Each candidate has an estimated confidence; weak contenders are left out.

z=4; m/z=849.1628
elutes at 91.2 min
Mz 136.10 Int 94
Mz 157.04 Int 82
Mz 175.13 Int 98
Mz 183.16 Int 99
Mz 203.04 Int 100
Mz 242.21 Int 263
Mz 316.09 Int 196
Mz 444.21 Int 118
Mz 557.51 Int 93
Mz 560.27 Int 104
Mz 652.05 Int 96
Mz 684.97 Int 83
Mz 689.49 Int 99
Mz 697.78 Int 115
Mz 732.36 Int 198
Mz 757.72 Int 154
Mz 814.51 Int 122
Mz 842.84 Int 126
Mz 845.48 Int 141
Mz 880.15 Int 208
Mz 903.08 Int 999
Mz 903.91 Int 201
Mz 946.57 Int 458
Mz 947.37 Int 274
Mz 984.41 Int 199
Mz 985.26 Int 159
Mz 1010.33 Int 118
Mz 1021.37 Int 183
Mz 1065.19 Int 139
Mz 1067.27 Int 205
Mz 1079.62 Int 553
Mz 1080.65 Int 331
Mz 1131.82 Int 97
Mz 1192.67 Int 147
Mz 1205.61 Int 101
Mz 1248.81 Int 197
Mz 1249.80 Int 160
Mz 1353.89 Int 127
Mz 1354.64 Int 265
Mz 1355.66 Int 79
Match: SDLQLMPLSFEKDDDSNEHISFITAASNLR 99%
Elemental formula: C146H229N39O52S
Calculated monoisotopic mass: 3392.6194 Da
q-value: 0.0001
Peak annotations: 157.04 -> y1-H2O+, 175.13 -> y1+, 203.04 -> b2+, 316.09 -> b3+, 444.21 -> b4+, 560.27 -> y5+, 732.36 -> y7+, 845.48 -> y8+, 903.08 -> y24+++, 946.57 -> y25+++, 984.41 -> y26+++, 1067.27 -> y19++, 1079.62 -> y10+, 1080.65 -> y10+ isotope, 1131.82 -> y20++, 1192.67 -> y11+, 1248.81 -> y22++, 1353.89 -> y24++

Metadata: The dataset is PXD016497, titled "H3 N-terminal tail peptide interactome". The sample under study is from Xenopus laevis. The protease used was trypsin. Fragmentation by HCD; spectra measured on Orbitrap Fusion. MS2 resolution: low (0.5 m/z tolerance).